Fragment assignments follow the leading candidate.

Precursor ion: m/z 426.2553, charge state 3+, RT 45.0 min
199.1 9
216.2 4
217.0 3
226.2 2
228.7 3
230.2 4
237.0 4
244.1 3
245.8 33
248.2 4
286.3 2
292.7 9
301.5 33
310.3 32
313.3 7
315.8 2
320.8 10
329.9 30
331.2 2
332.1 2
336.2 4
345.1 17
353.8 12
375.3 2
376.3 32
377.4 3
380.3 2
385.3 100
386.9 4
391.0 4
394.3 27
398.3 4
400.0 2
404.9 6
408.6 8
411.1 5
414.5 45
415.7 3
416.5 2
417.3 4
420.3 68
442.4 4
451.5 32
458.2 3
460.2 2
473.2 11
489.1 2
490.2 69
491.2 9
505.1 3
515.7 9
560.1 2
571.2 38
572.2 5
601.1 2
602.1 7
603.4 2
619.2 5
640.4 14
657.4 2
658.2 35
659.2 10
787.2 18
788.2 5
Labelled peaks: y1 +K[+229.1629] at 376.3, y2 +N at 490.2, y2^2 at 245.8, y3 +E at 619.2, y3^2 at 310.3, y4^2 +S at 353.8, b2 +[+229.1629]-LD at 458.2, b3 +I at 571.2, b4 +S at 658.2, b4^2 at 329.9, b5 +E at 787.2, b5^2 at 394.3, b6^2 +N at 451.5, y2-NH3 at 473.2, b4-H2O^2 at 320.8, b5-H2O^2 at 385.3, y4-NH3^2 or y4-H2O^2 at 345.1, parent-H2O^3 at 420.3, y1+i at 377.4, y2+i at 491.2, b3+i at 572.2, b4+i at 659.2, b5+i at 788.2
Candidate: [+229.1629]-LDISENK[+229.1629] (0.45); else [+229.1629]-LDLSENK[+229.1629] (0.45)
Leucine and isoleucine cannot be told apart here.
Observed mass: 1275.744 Da

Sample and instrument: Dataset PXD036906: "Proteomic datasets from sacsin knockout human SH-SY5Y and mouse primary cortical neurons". The sample comes from Mus musculus. Enzyme used for proteolysis: trypsin. Fragmentation type: CID. Expect fragment mass errors of up to 0.5 m/z.